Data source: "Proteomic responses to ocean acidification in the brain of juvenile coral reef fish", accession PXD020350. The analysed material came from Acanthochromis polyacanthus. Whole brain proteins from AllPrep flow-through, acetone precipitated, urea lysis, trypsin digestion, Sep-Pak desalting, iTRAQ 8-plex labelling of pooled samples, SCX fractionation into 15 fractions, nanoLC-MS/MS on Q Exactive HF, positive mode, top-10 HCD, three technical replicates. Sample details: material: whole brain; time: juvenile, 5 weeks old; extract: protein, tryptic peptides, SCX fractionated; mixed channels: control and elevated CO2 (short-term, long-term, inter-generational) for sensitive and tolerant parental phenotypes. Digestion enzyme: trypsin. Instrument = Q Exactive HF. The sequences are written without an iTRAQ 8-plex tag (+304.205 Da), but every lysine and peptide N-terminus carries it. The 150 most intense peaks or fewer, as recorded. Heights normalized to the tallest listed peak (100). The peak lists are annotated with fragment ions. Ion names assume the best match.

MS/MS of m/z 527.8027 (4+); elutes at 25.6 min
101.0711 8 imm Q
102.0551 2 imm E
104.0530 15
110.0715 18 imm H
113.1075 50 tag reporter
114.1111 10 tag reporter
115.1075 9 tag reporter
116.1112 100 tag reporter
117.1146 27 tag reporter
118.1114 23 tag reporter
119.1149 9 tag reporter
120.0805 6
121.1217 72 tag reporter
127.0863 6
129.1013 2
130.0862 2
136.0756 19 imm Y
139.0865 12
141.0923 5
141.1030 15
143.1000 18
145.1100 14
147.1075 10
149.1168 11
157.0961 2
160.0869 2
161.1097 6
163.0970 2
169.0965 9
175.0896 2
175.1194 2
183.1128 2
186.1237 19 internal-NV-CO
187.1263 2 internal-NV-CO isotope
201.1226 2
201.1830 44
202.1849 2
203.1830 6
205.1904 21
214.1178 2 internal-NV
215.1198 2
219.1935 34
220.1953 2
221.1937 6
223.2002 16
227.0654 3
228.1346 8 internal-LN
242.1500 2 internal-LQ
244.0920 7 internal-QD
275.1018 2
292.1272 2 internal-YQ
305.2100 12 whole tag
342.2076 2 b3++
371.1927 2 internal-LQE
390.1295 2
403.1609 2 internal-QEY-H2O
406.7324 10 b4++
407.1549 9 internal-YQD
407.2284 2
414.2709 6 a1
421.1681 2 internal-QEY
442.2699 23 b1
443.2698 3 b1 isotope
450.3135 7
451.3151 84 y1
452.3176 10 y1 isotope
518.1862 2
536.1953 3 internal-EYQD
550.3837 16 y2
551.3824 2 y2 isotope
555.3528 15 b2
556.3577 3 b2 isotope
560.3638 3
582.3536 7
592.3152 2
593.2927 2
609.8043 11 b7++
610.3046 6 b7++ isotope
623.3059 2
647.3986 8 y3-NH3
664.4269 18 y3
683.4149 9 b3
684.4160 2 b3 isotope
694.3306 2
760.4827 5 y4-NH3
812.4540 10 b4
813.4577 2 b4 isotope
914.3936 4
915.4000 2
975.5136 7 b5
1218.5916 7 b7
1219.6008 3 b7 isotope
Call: HLQEYQDLLNVK
Confidence: 0.99
Modified residues: only the fixed ones
Elemental formula: C81[13C]14H154N24[15N]2O27
Calculated mass: 2107.1887 Da
Error: -3.3 ppm
Intensity explained: 68%
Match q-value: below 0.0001
Order taken from the database: Q6-D7